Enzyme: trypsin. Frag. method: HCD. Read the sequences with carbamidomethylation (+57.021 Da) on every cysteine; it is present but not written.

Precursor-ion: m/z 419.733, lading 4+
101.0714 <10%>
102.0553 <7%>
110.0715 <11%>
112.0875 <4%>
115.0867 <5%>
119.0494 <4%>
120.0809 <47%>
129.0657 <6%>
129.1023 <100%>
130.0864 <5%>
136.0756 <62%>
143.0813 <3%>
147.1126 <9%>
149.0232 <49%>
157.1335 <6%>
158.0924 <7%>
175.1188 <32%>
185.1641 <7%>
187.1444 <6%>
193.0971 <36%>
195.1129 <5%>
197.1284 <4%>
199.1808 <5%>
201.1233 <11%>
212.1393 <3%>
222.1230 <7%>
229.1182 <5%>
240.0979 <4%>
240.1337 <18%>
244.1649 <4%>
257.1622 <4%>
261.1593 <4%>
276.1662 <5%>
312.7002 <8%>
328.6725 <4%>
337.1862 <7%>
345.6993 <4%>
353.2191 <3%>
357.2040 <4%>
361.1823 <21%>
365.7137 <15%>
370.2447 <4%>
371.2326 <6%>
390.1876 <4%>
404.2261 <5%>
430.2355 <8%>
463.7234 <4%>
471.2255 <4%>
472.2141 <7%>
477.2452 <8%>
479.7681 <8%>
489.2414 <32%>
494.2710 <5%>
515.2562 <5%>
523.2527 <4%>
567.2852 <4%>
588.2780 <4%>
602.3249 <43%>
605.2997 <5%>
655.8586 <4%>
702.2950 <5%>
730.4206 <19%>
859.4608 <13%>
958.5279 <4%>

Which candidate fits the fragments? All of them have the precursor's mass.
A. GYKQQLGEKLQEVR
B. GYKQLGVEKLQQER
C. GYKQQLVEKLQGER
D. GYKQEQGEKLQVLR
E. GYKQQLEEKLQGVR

C, GYKQQLVEKLQGER.

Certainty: 99%
Marked peaks:
101.0714  imm Q
102.0553  imm E
112.0875  imm R-NH3
136.0756  imm Y
158.0924  y1-NH3
175.1188  y1
193.0971  a2
201.1233  internal-VE-CO
229.1182  internal-VE
257.1622  internal-KQ
357.2040  y6-NH3++
361.1823  y3
365.7137  y6++
370.2447  internal-KLQ
430.2355  y7++
471.2255  y4-H2O
472.2141  y4-NH3
477.2452  b4
479.7681  y8++
489.2414  y4
588.2780  b5-NH3
602.3249  y5
605.2997  b5
655.8586  y11-NH3++
730.4206  y6
859.4608  y7
958.5279  y8